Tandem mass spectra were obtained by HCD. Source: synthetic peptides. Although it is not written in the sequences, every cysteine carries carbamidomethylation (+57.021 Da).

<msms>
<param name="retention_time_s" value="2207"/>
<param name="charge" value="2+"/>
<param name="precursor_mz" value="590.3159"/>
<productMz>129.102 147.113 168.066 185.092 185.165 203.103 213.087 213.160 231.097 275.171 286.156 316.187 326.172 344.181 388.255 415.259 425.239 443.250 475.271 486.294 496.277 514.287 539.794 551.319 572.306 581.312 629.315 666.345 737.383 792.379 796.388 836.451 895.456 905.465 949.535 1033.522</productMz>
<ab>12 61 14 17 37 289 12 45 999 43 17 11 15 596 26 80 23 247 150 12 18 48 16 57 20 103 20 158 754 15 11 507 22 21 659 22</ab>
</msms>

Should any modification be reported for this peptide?
Modifications to report: none.

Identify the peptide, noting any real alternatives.
TELVADYLQK [99%]

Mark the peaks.
129.102 = y1-H2O | 147.113 = y1 | 185.165 = int LV-CO | 203.103 = a2 | 213.087 = b2-H2O | 213.160 = int LV | 231.097 = b2 | 275.171 = y2 | 316.187 = a3 | 326.172 = b3-H2O | 344.181 = b3 | 388.255 = y3 | 425.239 = b4-H2O | 443.250 = b4 | 475.271 = y8++ | 486.294 = a5 | 496.277 = b5-H2O | 514.287 = b5 | 539.794 = y9++ | 551.319 = y4 | 581.312 = parent-H2O++ | 629.315 = b6 | 666.345 = y5 | 737.383 = y6 | 792.379 = b7 | 836.451 = y7 | 905.465 = b8 | 949.535 = y8 | 1033.522 = b9

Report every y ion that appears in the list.
y1, y2, y3, y4, y5, y6, y7, y8 and y9.

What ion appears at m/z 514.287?
The peak at m/z 514.287 is the ion b5, which here means the first 5 residues (TELVA), charge 1+.